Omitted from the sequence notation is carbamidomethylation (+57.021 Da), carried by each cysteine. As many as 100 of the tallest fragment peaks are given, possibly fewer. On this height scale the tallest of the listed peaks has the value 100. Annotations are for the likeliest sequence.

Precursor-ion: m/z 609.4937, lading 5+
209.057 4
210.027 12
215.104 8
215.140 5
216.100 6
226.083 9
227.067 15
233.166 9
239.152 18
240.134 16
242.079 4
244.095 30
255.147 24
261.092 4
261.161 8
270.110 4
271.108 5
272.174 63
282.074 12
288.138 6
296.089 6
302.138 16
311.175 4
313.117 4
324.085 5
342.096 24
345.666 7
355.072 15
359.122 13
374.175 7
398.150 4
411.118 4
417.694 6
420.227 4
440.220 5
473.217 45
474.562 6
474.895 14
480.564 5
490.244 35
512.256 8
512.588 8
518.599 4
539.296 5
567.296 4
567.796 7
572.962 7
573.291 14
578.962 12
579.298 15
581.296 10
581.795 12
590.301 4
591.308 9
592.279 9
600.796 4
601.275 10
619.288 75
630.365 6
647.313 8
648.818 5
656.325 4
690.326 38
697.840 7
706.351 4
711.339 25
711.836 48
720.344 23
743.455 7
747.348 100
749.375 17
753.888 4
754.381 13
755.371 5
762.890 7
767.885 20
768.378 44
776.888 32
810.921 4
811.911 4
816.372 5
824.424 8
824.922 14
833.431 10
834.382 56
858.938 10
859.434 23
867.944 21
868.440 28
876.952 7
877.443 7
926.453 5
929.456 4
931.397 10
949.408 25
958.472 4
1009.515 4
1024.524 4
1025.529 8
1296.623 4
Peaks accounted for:
y2 272.174
y3 490.244
y4 619.288
y5 690.326
y5(2+) 345.666
y6 747.348
y6(2+) 374.175
y7 834.382
y7(2+) 417.694
y8 949.408
b10(2+) 590.301
b12(2+) 720.344
b12(3+) 480.564
b13(2+) 776.888
b14(2+) 833.431
b15(2+) 876.952
y2-NH3 255.147
y3-NH3 473.217
y4-H2O 601.275
y7-H2O 816.372
y8-H2O 931.397
b2-H2O 239.152
b2-NH3 240.134
b3-NH3 311.175
b4-NH3 440.220
b9-H2O 1024.524
b10-H2O(2+) 581.296
b10-NH3(2+) 581.795
b11-NH3(2+) 647.313
b12-H2O(2+) 711.339
b12-NH3(2+) 711.836
b13-H2O(2+) 767.885
b13-NH3(2+) 768.378
b14-H2O(2+) 824.424
b14-NH3(2+) 824.922
b15-H2O(2+) 867.944
b15-NH3(2+) 868.440
int(VD) 215.104
int(SGA) 216.100
int(DQ) 244.095
int(ME) 261.092
int(SVD) 302.138
int(DQD) 359.122
int(HME) 398.150
Sequence: QKAEVYSHVHMELISVDQDSGAEW[Dioxidation]PR
Confidence: highly likely, 90%
Mods: dioxidation on W24
Chemical formula: C131H199N37O45S
Precursor neutral mass: 3042.432 Da
Residues whose order the peaks leave open: Q1-H10, M11-E12, V16-Q18, P25-R26

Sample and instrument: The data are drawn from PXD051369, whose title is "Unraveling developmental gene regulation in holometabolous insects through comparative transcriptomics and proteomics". organism=Bombyx mori. Proteolysis was carried out with trypsin. Data were collected with HCD fragmentation on Orbitrap Exploris 480.